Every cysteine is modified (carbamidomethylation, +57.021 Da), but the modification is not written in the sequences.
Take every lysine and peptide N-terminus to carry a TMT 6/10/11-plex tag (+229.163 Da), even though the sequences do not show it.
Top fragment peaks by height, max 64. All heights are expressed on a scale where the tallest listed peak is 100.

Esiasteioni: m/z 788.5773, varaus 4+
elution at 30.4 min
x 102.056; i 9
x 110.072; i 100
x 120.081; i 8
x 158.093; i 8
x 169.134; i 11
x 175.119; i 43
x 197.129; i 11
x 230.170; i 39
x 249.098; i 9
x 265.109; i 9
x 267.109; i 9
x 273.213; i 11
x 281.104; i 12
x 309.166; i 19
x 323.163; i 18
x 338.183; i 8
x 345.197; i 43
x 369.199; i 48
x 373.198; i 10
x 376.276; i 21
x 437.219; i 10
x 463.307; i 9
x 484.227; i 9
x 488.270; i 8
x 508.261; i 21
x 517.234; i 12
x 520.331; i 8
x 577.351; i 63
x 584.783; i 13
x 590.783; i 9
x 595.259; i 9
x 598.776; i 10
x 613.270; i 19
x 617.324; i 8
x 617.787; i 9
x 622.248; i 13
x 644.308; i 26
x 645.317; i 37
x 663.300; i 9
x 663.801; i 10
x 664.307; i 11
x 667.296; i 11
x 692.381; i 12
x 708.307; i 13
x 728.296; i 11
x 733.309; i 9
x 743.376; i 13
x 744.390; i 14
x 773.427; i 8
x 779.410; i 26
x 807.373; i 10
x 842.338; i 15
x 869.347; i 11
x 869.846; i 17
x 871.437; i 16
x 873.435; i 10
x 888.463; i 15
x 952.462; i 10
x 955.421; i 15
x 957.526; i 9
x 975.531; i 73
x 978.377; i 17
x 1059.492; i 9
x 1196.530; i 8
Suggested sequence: DYHVECYHCEDCGLELNDEDGHR, probability 0.99
Molecular formula: C126[13C]4H188N37[15N]O48S3
Monoisotopic mass: 3150.2705 Da
Species: Mus musculus
Measured neutral mass: 3150.280 Da
Explained peaks:
x 102.056; i 9; ion imm E
x 110.072; i 100; ion imm H
x 120.081; i 8; ion unassigned
x 158.093; i 8; ion y1-17
x 169.134; i 11; ion unassigned
x 175.119; i 43; ion y1
x 197.129; i 11; ion unassigned
x 230.170; i 39; ion whole tag
x 249.098; i 9; ion unassigned
x 265.109; i 9; ion unassigned
x 267.109; i 9; ion unassigned
x 273.213; i 11; ion unassigned
x 281.104; i 12; ion unassigned
x 309.166; i 19; ion unassigned
x 323.163; i 18; ion b3^2+
x 338.183; i 8; ion unassigned
x 345.197; i 43; ion b1
x 369.199; i 48; ion y3
x 373.198; i 10; ion unassigned
x 376.276; i 21; ion unassigned
x 437.219; i 10; ion b5^2+
x 463.307; i 9; ion unassigned
x 484.227; i 9; ion y4
x 488.270; i 8; ion unassigned
x 508.261; i 21; ion b2
x 517.234; i 12; ion b6^2+
x 520.331; i 8; ion unassigned
x 577.351; i 63; ion unassigned
x 584.783; i 13; ion unassigned
x 590.783; i 9; ion unassigned
x 595.259; i 9; ion y5-18
x 598.776; i 10; ion unassigned
x 613.270; i 19; ion y5
x 617.324; i 8; ion a3
x 617.787; i 9; ion unassigned
x 622.248; i 13; ion unassigned
x 644.308; i 26; ion unassigned
x 645.317; i 37; ion b3
x 663.300; i 9; ion unassigned
x 663.801; i 10; ion unassigned
x 664.307; i 11; ion unassigned
x 667.296; i 11; ion b8^2+
x 692.381; i 12; ion unassigned
x 708.307; i 13; ion unassigned
x 728.296; i 11; ion y6
x 733.309; i 9; ion unassigned
x 743.376; i 13; ion unassigned
x 744.390; i 14; ion b4
x 773.427; i 8; ion unassigned
x 779.410; i 26; ion unassigned
x 807.373; i 10; ion unassigned
x 842.338; i 15; ion y7
x 869.347; i 11; ion b11^2+
x 869.846; i 17; ion b11^2+ 13C
x 871.437; i 16; ion unassigned
x 873.435; i 10; ion b5
x 888.463; i 15; ion unassigned
x 952.462; i 10; ion unassigned
x 955.421; i 15; ion y8
x 957.526; i 9; ion unassigned
x 975.531; i 73; ion unassigned
x 978.377; i 17; ion y16^2+
x 1059.492; i 9; ion unassigned
x 1196.530; i 8; ion b7

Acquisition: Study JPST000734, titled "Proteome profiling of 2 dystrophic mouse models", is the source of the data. organism=Mus musculus. Protease: trypsin. Acquisition details: instrument Q Exactive, fragmentation HCD.